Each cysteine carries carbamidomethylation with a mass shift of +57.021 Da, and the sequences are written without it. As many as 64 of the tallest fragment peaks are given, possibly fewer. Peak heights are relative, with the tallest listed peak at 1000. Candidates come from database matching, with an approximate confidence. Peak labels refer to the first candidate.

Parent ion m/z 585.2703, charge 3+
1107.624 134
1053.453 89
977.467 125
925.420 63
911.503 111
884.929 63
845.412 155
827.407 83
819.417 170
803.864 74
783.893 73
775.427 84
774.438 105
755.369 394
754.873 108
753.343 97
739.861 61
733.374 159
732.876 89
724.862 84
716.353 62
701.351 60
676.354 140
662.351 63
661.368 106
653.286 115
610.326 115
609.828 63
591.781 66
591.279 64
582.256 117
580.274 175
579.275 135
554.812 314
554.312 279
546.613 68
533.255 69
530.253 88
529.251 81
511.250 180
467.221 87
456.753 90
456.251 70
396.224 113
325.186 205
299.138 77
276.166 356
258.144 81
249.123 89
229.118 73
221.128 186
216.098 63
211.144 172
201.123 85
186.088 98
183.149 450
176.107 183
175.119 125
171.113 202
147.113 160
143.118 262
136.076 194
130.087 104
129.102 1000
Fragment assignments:
m/z 175.119: y1+ +R
m/z 467.221: y3+ +YE
m/z 582.256: y4+ +D
m/z 653.286: y5+ +A
m/z 753.343: y12++
m/z 803.864: y13++ +T
m/z 249.123: b2+ +FT
m/z 221.128: a2+
m/z 136.076: imm. Y
Interpretation: FTLAHQQM(ox)QADYER, probability 90%
Modified residues: oxidation on M8
Chemical formula: C75H112N22O25S
Cleavages seen: 6 of 13
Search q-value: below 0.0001
Precursor neutral mass: 1752.789 Da
Order not fixed by the main ion series: L3-Q9, Y12-E13

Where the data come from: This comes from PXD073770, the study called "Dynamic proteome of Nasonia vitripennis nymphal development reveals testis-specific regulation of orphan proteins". The sample derives from Nasonia vitripennis. Enzyme: trypsin. The spectra were recorded on Q Exactive HF.